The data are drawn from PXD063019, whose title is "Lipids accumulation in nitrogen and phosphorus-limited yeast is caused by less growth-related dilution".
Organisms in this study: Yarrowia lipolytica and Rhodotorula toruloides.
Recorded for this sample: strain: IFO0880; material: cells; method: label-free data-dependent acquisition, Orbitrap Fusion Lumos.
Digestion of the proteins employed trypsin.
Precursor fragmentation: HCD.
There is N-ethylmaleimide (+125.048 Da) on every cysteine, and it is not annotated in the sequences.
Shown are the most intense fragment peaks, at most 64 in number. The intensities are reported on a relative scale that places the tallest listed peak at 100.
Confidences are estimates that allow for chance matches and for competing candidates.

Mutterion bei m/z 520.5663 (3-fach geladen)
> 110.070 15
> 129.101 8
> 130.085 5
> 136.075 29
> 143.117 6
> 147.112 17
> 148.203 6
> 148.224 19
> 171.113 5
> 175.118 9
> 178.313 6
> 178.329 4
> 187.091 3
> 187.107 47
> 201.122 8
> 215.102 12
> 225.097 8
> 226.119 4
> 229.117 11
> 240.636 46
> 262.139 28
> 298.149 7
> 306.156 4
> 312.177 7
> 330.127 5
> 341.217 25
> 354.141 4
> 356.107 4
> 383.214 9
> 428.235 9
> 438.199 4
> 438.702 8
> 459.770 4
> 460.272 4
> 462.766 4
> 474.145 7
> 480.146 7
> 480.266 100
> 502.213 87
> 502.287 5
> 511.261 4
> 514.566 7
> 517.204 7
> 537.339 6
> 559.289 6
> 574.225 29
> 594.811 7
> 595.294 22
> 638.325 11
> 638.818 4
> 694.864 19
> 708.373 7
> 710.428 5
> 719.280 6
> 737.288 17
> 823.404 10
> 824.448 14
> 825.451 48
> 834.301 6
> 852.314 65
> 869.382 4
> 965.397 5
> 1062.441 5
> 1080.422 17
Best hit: HSEYGYDLDPAHR
Assignment confidence: 0.99
Formula: C68H94N20O23 | Share of listed intensity explained: 49% | Cleavages seen: 11 of 12 | Neutral mass: 1558.677 Da | Order not shown by the fragments: H1-S2
Fragment assignments:
> 110.070 15 [Imm-H]
> 129.101 8 [?]
> 130.085 5 [?]
> 136.075 29 [Imm-Y]
> 143.117 6 [?]
> 147.112 17 [?]
> 148.203 6 [?]
> 148.224 19 [?]
> 171.113 5 [?]
> 175.118 9 [y1+]
> 178.313 6 [?]
> 178.329 4 [?]
> 187.091 3 [?]
> 187.107 47 [?]
> 201.122 8 [internal DL-CO]
> 215.102 12 [?]
> 225.097 8 [b2+]
> 226.119 4 [?]
> 229.117 11 [internal DL]
> 240.636 46 [y4++]
> 262.139 28 [?]
> 298.149 7 [y5++]
> 306.156 4 [internal PAH]
> 312.177 7 [y2+]
> 330.127 5 [?]
> 341.217 25 [?]
> 354.141 4 [b3+]
> 356.107 4 [?]
> 383.214 9 [y3+]
> 428.235 9 [?]
> 438.199 4 [?]
> 438.702 8 [?]
> 459.770 4 [?]
> 460.272 4 [?]
> 462.766 4 [?]
> 474.145 7 [?]
> 480.146 7 [?]
> 480.266 100 [y4+]
> 502.213 87 [?]
> 502.287 5 [?]
> 511.261 4 [?]
> 514.566 7 [prec-H2O+++]
> 517.204 7 [b4+]
> 537.339 6 [?]
> 559.289 6 [?]
> 574.225 29 [b5+]
> 594.811 7 [?]
> 595.294 22 [y5+]
> 638.325 11 [?]
> 638.818 4 [?]
> 694.864 19 [?]
> 708.373 7 [y6+]
> 710.428 5 [?]
> 719.280 6 [b6-H2O+]
> 737.288 17 [b6+]
> 823.404 10 [y7+]
> 824.448 14 [?]
> 825.451 48 [?]
> 834.301 6 [b7-H2O+]
> 852.314 65 [b7+]
> 869.382 4 [?]
> 965.397 5 [b8+]
> 1062.441 5 [?]
> 1080.422 17 [b9+]
Probable second peptide in the scan: DVDATPVPPK, 2+, precursor 519.78. Ions: y1+ 147.112, b2+ 215.102, b3+ 330.127, y3+ 341.217, b5+ 502.213, y5+ 537.339, y8+ 824.448